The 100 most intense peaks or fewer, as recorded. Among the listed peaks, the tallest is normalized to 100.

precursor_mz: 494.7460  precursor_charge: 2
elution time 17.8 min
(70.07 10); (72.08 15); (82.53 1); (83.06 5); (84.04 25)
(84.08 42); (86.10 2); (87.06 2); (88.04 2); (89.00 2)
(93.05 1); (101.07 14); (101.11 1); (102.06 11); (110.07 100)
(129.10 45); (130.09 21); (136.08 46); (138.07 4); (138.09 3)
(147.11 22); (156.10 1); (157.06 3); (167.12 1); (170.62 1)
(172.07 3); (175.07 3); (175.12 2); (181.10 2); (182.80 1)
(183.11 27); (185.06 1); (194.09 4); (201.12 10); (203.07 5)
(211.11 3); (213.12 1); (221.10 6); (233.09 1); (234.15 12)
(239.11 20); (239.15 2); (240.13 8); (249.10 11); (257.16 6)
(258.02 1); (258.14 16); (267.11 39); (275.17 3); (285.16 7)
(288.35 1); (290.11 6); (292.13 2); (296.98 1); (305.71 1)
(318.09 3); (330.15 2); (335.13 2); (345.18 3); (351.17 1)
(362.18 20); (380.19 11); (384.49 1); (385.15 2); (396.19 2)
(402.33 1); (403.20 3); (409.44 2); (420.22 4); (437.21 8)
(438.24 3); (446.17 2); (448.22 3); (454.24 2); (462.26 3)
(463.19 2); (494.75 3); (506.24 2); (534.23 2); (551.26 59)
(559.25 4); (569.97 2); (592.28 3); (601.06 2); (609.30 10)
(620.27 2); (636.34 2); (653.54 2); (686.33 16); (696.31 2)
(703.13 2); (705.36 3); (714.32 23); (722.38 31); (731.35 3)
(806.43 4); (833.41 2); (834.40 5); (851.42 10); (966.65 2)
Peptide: HELGNYQK - 99%
Elemental formula: C43H65N13O14 | Monoisotopic mass: 987.4774 Da | Error: +0.1 ppm | Bonds covered: 7 of 7 | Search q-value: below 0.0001 | Protein match: Paramyosin (A0A3Q0KEE5) | Residues: 906-913 | Organism: Schistosoma mansoni | Observed mass: 987.477 Da | Order not fixed by the main ion series: none
Annotation: imm. E-H2O = 84.04, imm. K-NH3 = 84.08, imm. L/I = 86.10, imm. N = 87.06, imm. Q = 101.07, imm. K = 101.11, imm. E = 102.06, imm. H = 110.07, y1-H2O = 129.10, y1-NH3 = 130.09, imm. Y = 136.08, y1 = 147.11, int GN = 172.07, a2 = 239.11, b2-H2O = 249.10, y2-H2O = 257.16, y2-NH3 = 258.14, b2 = 267.11, y2 = 275.17, int LGN = 285.16, int YQ = 292.13, int GNY = 335.13, b3-H2O = 362.18, b3 = 380.19, y3-H2O = 420.22, b4 = 437.21, y3 = 438.24, int LGNY = 448.22, int GNYQ = 463.19, precursor++ = 494.75, b5-NH3 = 534.23, b5 = 551.26, y5-NH3 = 592.28, y5 = 609.30, a6 = 686.33, b6-H2O = 696.31, y6-NH3 = 705.36, b6 = 714.32, y6 = 722.38, y7-H2O = 833.41, y7-NH3 = 834.40, y7 = 851.42

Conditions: The biological source of the sample is Schistosoma mansoni. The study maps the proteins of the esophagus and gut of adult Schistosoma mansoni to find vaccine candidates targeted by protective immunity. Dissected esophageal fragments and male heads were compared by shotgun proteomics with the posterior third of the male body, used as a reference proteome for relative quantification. Recorded for this sample: material: esophageal fragment; time: adult, 45 days after mouse infection. Protein cleavage by trypsin.